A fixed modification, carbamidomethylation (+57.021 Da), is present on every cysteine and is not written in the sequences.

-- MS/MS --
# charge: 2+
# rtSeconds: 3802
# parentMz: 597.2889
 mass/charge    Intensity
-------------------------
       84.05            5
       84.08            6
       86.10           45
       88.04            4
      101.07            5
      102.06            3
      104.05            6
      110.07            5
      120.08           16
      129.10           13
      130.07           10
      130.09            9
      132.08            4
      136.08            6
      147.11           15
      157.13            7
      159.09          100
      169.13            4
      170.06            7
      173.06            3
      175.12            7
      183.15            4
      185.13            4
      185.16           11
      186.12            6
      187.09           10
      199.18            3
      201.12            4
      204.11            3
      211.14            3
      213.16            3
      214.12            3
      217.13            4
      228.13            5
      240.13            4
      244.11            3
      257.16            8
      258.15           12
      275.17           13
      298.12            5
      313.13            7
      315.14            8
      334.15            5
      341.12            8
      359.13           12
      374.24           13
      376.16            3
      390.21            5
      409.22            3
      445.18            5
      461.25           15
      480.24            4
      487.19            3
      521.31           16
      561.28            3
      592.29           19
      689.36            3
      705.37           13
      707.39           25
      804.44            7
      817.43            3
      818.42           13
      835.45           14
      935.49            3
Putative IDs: {"N[+0.9840]GWQWFVQK": "99%"}
Chemical formula: C58H76N14O14
Calculated mass: 1192.5665 Da
Precursor mass error: -2.8 ppm
Explained intensity: 56%
Backbone bonds with an ion: 7 of 8
Protein: NADH dehydrogenase [ubiquinone] iron-sulfur protein 4, mitochondrial (PSYICH_LOCUS11124, A0A9P0D3W8)
Location: 147-155
Organism: Psylliodes chrysocephalus
Measured neutral mass: 1192.563 Da
Residues the ladder does not order: N1-G2
Fragment matches: imm(W) at 159.09, y5 at 707.39, y4 at 521.31, imm(F) at 120.08, y1 at 147.11, y6 at 835.45, y1-H2O at 129.10, y6-NH3 at 818.42, y2 at 275.17, y3 at 374.24, b3 at 359.13, y2-NH3 at 258.15, y1-NH3 at 130.09, internal WQ at 315.14, b3-H2O at 341.12, y2-H2O at 257.16, imm(K-NH3) at 84.08, internal VQ at 228.13, imm(Q) at 101.07, imm(Q-NH3) at 84.05, internal WF at 334.15, a1 at 88.04, internal GW at 244.11, internal QWFV at 561.28, b2 at 173.06, b4 at 487.19

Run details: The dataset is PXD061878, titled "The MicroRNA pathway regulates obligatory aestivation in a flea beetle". The sample under study is from Psylliodes chrysocephalus. Sample details: material: whole body, adult females (pool of 4). Proteins were cut into peptides with trypsin. Instrument: Q Exactive (fragmentation by HCD).